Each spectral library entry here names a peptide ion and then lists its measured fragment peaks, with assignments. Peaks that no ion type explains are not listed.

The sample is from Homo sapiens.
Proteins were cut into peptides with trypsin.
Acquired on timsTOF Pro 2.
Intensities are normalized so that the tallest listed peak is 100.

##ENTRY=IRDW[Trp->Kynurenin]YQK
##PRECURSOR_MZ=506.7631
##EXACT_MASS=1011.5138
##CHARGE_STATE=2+
#M/Z	relative abundance	label
253.163	9	b2-NH3+
385.220	12	b3+
438.238	7	y3+
462.205	10	int RDW[Trp->Kynurenin]
498.247	37	precursor-NH3++
558.267	10	b4-NH3+
575.288	31	b4+
628.301	9	y4+
710.357	100	a5+
720.348	4	b5-H2O+
738.360	99	b5+
743.326	14	y5+
849.382	11	b6-NH3+
866.412	87	b6+
899.436	8	y6+
Probability correct: 90%

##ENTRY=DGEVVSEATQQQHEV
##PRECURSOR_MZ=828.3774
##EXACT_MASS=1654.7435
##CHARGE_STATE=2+
#M/Z	relative abundance	label
302.094	17	b3+
384.186	5	y3+
401.163	27	b4+
472.238	8	a5+
500.229	32	b5+
512.247	8	y4+
587.272	12	b6+
628.292	8	y11++
640.299	15	y5+
716.309	8	b7+
751.324	24	y6-NH3+
768.358	13	y6+
787.340	14	b8+
869.402	14	y7+
940.438	40	y8+
1052.472	9	y9-NH3+
1069.479	30	y9+
1139.476	15	y10-NH3+
1156.518	100	y10+
1255.581	53	y11+
Probability correct: 99%

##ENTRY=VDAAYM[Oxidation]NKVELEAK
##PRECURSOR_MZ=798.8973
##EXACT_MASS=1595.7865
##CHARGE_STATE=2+
#M/Z	relative abundance	label
286.138	2	b3+
357.177	2	b4+
571.306	1	y5-H2O+
589.315	3	y5+
612.313	1	y10-NH3++
620.808	2	y10++
647.825	3	y11-NH3++
688.377	1	y6+
749.355	1	y13++
930.512	2	y8+
1008.476	3	b9+
1077.557	5	y9+
1176.613	4	y10-CH4SO+
1240.644	3	y10+
1364.652	2	y12-H2O+
1382.683	15	y12+
1596.776	100	precursor+
Probability correct: 99%